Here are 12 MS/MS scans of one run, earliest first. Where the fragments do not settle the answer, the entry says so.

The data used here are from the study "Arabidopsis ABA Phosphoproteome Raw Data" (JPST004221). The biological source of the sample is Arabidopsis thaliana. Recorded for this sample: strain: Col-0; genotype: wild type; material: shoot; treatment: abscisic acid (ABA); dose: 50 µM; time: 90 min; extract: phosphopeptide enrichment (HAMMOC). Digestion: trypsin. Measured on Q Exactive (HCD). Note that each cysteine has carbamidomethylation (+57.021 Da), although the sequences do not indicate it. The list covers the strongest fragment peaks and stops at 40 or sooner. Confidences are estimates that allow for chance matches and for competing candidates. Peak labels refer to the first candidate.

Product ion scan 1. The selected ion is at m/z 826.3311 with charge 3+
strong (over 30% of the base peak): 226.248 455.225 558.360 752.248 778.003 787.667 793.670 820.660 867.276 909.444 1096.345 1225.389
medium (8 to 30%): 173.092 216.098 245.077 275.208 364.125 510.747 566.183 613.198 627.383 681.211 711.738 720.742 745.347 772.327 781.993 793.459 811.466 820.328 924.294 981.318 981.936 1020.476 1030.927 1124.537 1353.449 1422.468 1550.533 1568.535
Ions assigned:
ion	m/z
y2 +KK	275.208
y5 +PSV	558.360
y8 +PSS(+79.97)	909.444
y8 2+	455.225
y10 +SQ	1124.537
b3 +(-17.03)-QDH	364.125
b5 +SD	566.183
b6 +D	681.211
b7 +A	752.248
b8 +D	867.276
b9 +G	924.294
b10 +G	981.318
b11 +D	1096.345
b12 +E	1225.389
b12 2+	613.198
b13 +Q	1353.449
b14 2+ +S	720.742
b15 +Q	1568.535
y6-H3PO4	627.383
y8-H3PO4	811.466
y9-NH3	1020.476
b14-H2O	1422.468
b14-H2O 2+	711.738
b15-H2O	1550.533
parent-H3PO4 3+	793.670
parent-H2O 3+	820.328
parent-NH3 3+	820.660
internal-QS	216.098
internal-DE	245.077
Call: (-17.03)-QDHSDDADGGDEQSQPSS(+79.97)PSVKK (0.95)
Precursor mass error: +2.1 ppm
Matched intensity: 74%
Bond coverage: 14 of 22

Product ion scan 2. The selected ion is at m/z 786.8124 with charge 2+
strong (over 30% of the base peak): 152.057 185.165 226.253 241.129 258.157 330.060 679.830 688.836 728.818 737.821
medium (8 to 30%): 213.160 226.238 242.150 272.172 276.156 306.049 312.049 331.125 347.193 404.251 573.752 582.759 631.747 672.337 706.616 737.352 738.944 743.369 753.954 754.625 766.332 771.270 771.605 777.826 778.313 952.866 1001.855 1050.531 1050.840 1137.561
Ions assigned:
ion	m/z
y2 +EK	276.156
y3 +K	404.251
b2 +LV	213.160
y10-H3PO4 2+	631.747
a2	185.165
parent-H3PO4 2+	737.821
parent-NH3 2+	778.313
Call: LVNS(+79.97)CNS(+79.97)SFKEK (0.35) or LVNS(+79.97)CNSS(+79.97)FKEK (0.35) or LVNSCNS(+79.97)S(+79.97)FKEK (0.20)
Localization is not certain.

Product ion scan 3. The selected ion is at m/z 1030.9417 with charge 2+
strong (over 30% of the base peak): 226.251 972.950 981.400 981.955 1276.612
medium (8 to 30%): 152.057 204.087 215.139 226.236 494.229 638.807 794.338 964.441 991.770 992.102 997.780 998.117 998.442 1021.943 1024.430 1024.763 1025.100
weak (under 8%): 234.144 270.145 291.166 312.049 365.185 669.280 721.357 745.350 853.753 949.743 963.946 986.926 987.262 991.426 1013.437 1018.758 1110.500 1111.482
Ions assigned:
ion	m/z
y2 +SK	234.144
y3 +M	365.185
y4 +E	494.229
y6 +NI	721.357
y11	1276.612
y11 2+	638.807
y14 2+ +GSS(+79.97)	794.338
y14-H3PO4 2+	745.350
b3-H2O	270.145
parent-H3PO4 2+	981.955
parent-H2O 2+	1021.943
Call: TSVADGSS(+79.97)PPHSHNIEMSK (0.55) or TSVADGS(+79.97)SPPHSHNIEMSK (0.35)
Localization is not certain.
Protein match: Syntaxin-122 (SYP122, Q9SVC2)
Protein's organism: Arabidopsis thaliana

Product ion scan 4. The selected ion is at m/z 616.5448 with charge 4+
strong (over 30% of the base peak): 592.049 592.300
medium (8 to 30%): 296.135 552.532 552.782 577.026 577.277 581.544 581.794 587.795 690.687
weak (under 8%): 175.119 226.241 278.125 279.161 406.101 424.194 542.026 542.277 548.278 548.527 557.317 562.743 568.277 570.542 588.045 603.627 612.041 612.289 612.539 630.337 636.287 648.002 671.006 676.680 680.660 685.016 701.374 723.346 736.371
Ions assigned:
ion	m/z
y1 +R	175.119
y4 +PER	557.317
y4 2+	279.161
y16 3+	680.660
y17 3+ +Q	723.346
y18 4+ +H	577.026
b3 +SAH	296.135
b4 +Q	424.194
b16 3+	636.287
b3-H2O	278.125
parent-H3PO4 4+	592.049
parent-H2O 4+	612.041
parent-NH3 4+	612.289
y18 4+ M+1	577.277
parent-H3PO4 4+ M+1	592.300
parent-NH3 4+ M+1	612.539
Call: SAHQEDAFSLETRPRT(+79.97)PERR (0.40) or SAHQEDAFS(+79.97)LETRPRTPERR (0.10) or SAHQEDAFSLET(+79.97)RPRTPERR (0.05)
Localization is not certain.

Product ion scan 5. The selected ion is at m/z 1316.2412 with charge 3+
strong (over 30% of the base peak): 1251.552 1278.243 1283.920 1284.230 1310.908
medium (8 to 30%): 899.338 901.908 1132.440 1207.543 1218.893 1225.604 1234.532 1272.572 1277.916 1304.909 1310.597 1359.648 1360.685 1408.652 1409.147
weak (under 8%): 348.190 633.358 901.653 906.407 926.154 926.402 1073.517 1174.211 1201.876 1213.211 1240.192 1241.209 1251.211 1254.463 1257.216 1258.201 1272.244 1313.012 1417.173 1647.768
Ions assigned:
ion	m/z
y3 +NSK	348.190
y6 +SVV	633.358
y12	1360.685
y23 2+	1225.604
y27 2+	1408.652
y27-H3PO4 2+	1359.648
b9-NH3	899.338
parent-NH3 3+	1310.597
y27 2+ M+1	1409.147
Call: QDSPESSNATNGAAS(+79.97)PHASAHSATETPNHEHLSVVNSK (0.45)

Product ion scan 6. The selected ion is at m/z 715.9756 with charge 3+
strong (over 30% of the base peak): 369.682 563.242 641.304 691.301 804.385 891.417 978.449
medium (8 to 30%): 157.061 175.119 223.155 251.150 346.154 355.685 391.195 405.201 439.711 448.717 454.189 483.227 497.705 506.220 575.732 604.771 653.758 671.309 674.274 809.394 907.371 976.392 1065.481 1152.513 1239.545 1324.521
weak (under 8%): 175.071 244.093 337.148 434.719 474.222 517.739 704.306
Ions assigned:
ion	m/z
y1 +R	175.119
y3 +SE	391.195
y4 +D	506.220
y5 +G	563.242
y6 +Q	691.301
y6 2+	346.154
y7 +I	804.385
y8 +S	891.417
y9 +S	978.449
y10 +S	1065.481
y11 +S	1152.513
y12 +S	1239.545
b2 +HI	251.150
b8	907.371
b8 2+	454.189
b9 2+ +S	497.705
y6-NH3	674.274
y6-H2O 2+	337.148
b6-H3PO4	641.304
b7-H3PO4 2+	369.682
b8-H3PO4	809.394
b8-H3PO4 2+	405.201
b9-H2O	976.392
b9-H3PO4 2+	448.717
b11-H2O 2+	575.732
b13-H2O	1324.521
a2	223.155
internal-SS-H2O	157.061
internal-SS	175.071
Call: HITYGS(+79.97)PASSSSSIQGDSER (0.90) or HIT(+79.97)YGSPASSSSSIQGDSER (0.10)
Localization is not certain.
Precursor mass error: +1.8 ppm
Matched intensity: 86%
Bond coverage: 12 of 19

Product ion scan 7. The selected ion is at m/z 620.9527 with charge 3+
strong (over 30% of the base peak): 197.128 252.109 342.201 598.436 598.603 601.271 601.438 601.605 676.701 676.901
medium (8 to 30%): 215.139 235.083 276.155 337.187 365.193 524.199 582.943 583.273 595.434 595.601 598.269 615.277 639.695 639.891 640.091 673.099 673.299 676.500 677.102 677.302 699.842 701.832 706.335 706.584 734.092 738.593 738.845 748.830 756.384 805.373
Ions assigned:
ion	m/z
y6 2+	342.201
y12 2+	748.830
y13 2+ +I	805.373
b2 +NH	252.109
b3 +I	365.193
y12-H3PO4 2+	699.842
y13-H3PO4 2+	756.384
b2-NH3	235.083
parent-NH3 3+	615.277
Call: NHITTEWDT(+79.97)PRPSAR (0.45)

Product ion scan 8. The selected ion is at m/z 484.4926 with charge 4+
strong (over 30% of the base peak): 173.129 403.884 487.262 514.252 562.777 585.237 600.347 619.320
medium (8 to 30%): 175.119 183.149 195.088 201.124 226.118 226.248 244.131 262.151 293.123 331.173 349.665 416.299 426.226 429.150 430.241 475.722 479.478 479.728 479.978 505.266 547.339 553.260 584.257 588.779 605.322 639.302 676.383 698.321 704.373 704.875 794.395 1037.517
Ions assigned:
ion	m/z
y1 +R	175.119
y2 +S	262.151
y3 +S(+79.97)	429.150
y5 +GV	585.237
y5 2+	293.123
y6 +L	698.321
y6 2+	349.665
b2 +SI	201.124
b9 2+	514.252
b10 2+ +P	562.777
b11 2+ +I	619.320
b13 2+ +LG	704.373
y3-H3PO4	331.173
y4-H3PO4	430.241
y5-H3PO4	487.262
y5-H3PO4 2+	244.131
y6-H3PO4	600.347
a2	173.129
internal-PPHHD	584.257
b13 2+ M+1	704.875
Call: SIDKPPHHDPILGVS(+79.97)SR (0.90) or SIDKPPHHDPILGVSS(+79.97)R (0.10)
Localization is not certain.
Precursor mass error: +0.1 ppm
Matched intensity: 66%
Bond coverage: 9 of 16

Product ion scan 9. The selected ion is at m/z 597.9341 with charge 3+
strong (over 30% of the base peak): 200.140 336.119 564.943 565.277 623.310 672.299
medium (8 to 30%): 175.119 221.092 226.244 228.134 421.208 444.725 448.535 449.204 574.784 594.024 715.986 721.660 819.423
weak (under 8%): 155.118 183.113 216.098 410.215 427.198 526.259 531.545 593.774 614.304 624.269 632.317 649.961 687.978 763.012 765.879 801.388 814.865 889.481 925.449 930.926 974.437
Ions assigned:
ion	m/z
y1 +R	175.119
y7	819.423
y7 2+	410.215
y11 2+	672.299
y14 2+ +GDL	814.865
b2 +YG	221.092
b3 +D	336.119
b4 +L	449.204
y8-H3PO4 2+	444.725
y9-H3PO4 2+	526.259
y10-H3PO4 2+	574.784
y14-H3PO4 2+	765.879
a4	421.208
parent-H3PO4 3+	565.277
Call: YGDLPPYS(+79.97)PVSSHHR (0.98)
Precursor mass error: +1.5 ppm
Matched intensity: 50%
Bond coverage: 6 of 14

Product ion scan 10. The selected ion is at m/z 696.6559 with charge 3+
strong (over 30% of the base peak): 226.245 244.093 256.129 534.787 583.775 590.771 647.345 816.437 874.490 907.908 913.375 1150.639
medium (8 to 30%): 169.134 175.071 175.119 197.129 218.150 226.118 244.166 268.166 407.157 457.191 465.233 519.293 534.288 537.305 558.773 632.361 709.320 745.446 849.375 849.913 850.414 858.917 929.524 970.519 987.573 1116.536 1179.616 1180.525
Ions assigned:
ion	m/z
y2 +AK	218.150
y7	709.320
y9 +GM(+15.99)	913.375
y9 2+	457.191
y12 +PGI	1180.525
y12 2+	590.771
y18 2+	907.908
b2 +SS	175.071
y9-CH4SO	849.375
y12-CH4SO	1116.536
y12-CH4SO 2+	558.773
y18-H3PO4 2+	858.917
b3-H2O	256.129
internal-PVA	268.166
Call: SSVPVASS(+79.97)LPGIGM(+15.99)DSM(+15.99)AAAK (0.45) or SSVPVAS(+79.97)SLPGIGM(+15.99)DSM(+15.99)AAAK (0.45)
Localization is not certain.

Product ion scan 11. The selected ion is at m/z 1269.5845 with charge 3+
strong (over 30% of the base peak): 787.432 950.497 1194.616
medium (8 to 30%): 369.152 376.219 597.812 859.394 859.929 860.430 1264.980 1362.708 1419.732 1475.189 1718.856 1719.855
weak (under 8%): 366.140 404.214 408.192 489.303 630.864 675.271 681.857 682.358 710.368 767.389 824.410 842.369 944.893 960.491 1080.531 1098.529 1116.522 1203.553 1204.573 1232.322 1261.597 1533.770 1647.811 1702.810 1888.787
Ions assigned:
ion	m/z
y3 +TQK	376.219
y4 +I	489.303
y7 +PSN	787.432
y8 +Y	950.497
y10 +PF	1194.616
y10 2+	597.812
y12 +PA	1362.708
y12 2+	681.857
y13 +G	1419.732
y13 2+	710.368
y14 +N	1533.770
y14 2+	767.389
y15 +N	1647.811
y15 2+	824.410
y16 +A	1718.856
y16 2+	859.929
b8	675.271
b10 +LA	859.394
b13 +GSL	1116.522
b14 +S	1203.553
b20	1888.787
y9-NH3	1080.531
b4-H2O	369.152
b10-NH3	842.369
internal-PFY	408.192
y12 2+ M+1	682.358
y16 2+ M+1	860.430
y16 M+1	1719.855
Call: NNSAGSGSLAGSLSGSM(+15.99)S(+79.97)NLSIANNGPAPFYPSNITQK (0.35) or NNSAGSGSLAGSLSGS(+79.97)M(+15.99)SNLSIANNGPAPFYPSNITQK (0.35) or NNSAGSGSLAGSLS(+79.97)GSM(+15.99)SNLSIANNGPAPFYPSNITQK (0.05) or NNSAGSGSLAGSLSGSM(+15.99)SNLS(+79.97)IANNGPAPFYPSNITQK (0.05)
Localization is not certain.
Protein match: Carbon catabolite repressor protein 4 homolog 2 (CCR4-2, Q9M2F8)
Protein's organism: Arabidopsis thaliana

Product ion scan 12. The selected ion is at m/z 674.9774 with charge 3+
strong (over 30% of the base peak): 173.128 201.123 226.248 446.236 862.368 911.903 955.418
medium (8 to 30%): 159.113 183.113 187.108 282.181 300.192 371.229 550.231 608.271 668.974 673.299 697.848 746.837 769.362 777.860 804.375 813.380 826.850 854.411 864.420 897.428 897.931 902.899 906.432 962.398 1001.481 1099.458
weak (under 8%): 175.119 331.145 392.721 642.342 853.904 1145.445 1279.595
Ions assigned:
ion	m/z
y1 +R	175.119
y4 +PSS	446.236
y8	962.398
y9 +H	1099.458
y9 2+	550.231
y11 2+ +FV	673.299
y12 2+ +F	746.837
y13 2+ +C	826.850
y14 2+ +A	862.368
y15 2+ +V	911.903
y15 3+	608.271
y16 2+ +S	955.418
b2 +IS	201.123
b3 +V	300.192
b4 +A	371.229
y8-H3PO4	864.420
y9-H3PO4	1001.481
y12-H3PO4 2+	697.848
y13-H3PO4 2+	777.860
y14-H3PO4 2+	813.380
y15-H2O 2+	902.899
y16-H3PO4 2+	906.432
b2-H2O	183.113
b3-H2O	282.181
a2	173.128
parent-H2O 3+	668.974
internal-SV-CO	159.113
internal-SV	187.108
internal-VAC	331.145
Call: ISVACFFVHTFTS(+79.97)PSSR (0.80) or ISVACFFVHTFT(+79.97)SPSSR (0.15) or ISVACFFVHT(+79.97)FTSPSSR (0.05)
Localization is not certain.